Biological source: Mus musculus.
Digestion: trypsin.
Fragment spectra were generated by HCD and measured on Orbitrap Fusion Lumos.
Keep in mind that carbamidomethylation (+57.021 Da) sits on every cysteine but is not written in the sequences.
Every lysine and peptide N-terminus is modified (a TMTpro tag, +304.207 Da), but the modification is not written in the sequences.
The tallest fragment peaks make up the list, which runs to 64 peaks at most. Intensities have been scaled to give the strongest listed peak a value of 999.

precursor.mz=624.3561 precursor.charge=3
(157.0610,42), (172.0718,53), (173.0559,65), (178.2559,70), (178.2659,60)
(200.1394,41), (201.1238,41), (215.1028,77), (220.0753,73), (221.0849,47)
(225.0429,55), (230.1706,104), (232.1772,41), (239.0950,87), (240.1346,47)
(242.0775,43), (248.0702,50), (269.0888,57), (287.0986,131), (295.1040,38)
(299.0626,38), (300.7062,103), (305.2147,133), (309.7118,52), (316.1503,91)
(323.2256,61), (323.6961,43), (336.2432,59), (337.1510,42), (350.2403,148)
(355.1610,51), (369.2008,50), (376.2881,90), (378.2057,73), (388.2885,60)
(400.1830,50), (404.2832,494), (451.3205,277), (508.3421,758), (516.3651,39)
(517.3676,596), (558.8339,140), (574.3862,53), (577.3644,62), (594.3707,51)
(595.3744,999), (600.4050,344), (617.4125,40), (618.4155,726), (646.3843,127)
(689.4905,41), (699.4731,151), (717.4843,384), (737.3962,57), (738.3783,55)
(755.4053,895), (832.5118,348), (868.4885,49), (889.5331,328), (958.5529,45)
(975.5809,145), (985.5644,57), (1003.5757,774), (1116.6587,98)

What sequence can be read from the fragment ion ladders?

The precursor ion (m/z 624.3561, charge 3+) has a neutral mass of 1870.046 Da.

y ions: C-terminus first, starting mass water plus a proton (19.018):
y1 451.3205: +432.3027 = K(+304.21)
y2 508.3421: +57.0216 = G
y3 595.3744: +87.0323 = S
y4 755.4053: +160.0309 = C(+57.02)
y5 868.4885: +113.0832 = L/I
Intact peptide (MH+) less the final y ion: 1002.57 = residues left unassigned

b series, reading in from the N-terminus, initial value a proton (1.007):
b1 404.2832: +403.2759 = V with the terminal +304.21
b2 517.3676: +113.0844 = L/I
b3 618.4155: +101.0479 = T
b4 717.4843: +99.0688 = V
b5 832.5118: +115.0275 = D
b6 889.5331: +57.0213 = G
b7 1003.5757: +114.0426 = N
b8 1116.6587: +113.0830 = L/I

Peptide match VITVDGNICSGK; calc. mass 1870.048 Da. Telling L from I takes more than these masses.

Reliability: 99%
Peak identities: 172.0718 GN internal, 173.0559 DG internal, 201.1238 TV internal, 215.1028 VD internal, 220.0753 CS-CO internal, 248.0702 CS internal, 287.0986 DGN internal, 305.2147 whole tag, 316.1503 TVD internal, 369.2008 y4-H2O++, 376.2881 a1, 378.2057 y4++, 400.1830 DGNI internal, 404.2832 b1, 451.3205 y1, 508.3421 y2, 517.3676 b2, 577.3644 y3-H2O, 595.3744 y3, 600.4050 b3-H2O, 618.4155 b3, 689.4905 a4, 699.4731 b4-H2O, 717.4843 b4, 737.3962 y4-H2O, 738.3783 y4-NH3, 755.4053 y4, 832.5118 b5, 868.4885 y5, 889.5331 b6, 975.5809 a7, 985.5644 b7-H2O, 1003.5757 b7, 1116.6587 b8